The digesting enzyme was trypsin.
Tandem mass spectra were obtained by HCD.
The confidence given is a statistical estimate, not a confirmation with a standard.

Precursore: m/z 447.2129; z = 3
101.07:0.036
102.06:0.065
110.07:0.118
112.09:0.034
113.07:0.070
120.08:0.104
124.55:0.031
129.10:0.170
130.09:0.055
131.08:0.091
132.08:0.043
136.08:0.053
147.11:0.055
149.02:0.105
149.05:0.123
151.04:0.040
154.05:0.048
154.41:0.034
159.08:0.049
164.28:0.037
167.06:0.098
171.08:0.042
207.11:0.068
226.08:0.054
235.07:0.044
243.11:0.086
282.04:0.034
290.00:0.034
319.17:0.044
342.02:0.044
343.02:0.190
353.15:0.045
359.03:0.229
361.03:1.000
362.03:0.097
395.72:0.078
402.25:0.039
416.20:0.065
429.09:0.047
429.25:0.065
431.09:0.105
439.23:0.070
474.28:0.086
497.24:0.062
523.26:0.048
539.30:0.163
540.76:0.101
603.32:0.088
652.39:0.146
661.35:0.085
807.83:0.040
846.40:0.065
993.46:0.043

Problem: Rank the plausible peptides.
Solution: GTTSFNEEGNRK, probability 99%

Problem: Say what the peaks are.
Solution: 102.06: Imm-E, 112.09: Imm-R-NH3, 120.08: Imm-F, 129.10: y1-H2O+, 130.09: y1-NH3+, 131.08: a2+, 147.11: y1+, 159.08: b2+, 474.28: y4+, 497.24: y8++, 540.76: y9++, 603.32: y5+, 846.40: y7+